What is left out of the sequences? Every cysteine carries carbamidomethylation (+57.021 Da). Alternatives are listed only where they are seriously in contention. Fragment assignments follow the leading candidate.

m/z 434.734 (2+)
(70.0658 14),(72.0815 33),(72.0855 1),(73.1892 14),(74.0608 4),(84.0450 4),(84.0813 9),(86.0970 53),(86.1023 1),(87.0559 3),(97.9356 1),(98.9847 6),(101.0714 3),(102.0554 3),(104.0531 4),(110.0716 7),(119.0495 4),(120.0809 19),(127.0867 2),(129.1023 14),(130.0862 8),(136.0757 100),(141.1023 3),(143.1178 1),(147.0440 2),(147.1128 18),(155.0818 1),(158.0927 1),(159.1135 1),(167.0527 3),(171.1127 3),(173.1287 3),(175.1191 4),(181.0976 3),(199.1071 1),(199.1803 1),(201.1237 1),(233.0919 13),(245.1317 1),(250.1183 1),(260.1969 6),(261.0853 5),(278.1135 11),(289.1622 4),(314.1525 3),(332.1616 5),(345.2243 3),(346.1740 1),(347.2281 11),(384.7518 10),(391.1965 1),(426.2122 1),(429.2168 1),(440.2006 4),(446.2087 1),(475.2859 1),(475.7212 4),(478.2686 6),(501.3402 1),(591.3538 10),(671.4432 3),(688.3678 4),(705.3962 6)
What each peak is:
ion	m/z
Imm-K-NH3	84.0813
Imm-L/I	86.0970
Imm-N	87.0559
Imm-M	104.0531
y1-H2O	129.1023
y1-NH3	130.0862
Imm-Y	136.0757
y1	147.1128
int. SI-CO	173.1287
int. SI	201.1237
int. LM	245.1317
a2	250.1183
y2	260.1969
b2-NH3	261.0853
b2	278.1135
int. LMS-H2O	314.1525
int. LMS	332.1616
y3	347.2281
b3	391.1965
int. NLMS	446.2087
y4	478.2686
y5	591.3538
y6-NH3	688.3678
y6	705.3962
Assignment: YNLMSIK
How sure: near certain
Modified residues: none
Monoisotopic mass: 867.4524 Da
Explained intensity: 60%
Source protein: Luciferin 4-monooxygenase (NEMVEDRAFT_v1g234286, A7RP51)
Species: Nematostella vectensis
Order not shown by the fragments: none

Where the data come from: Species sampled: Nematostella vectensis. Protease for the digest: trypsin. Setup: Q Exactive, HCD.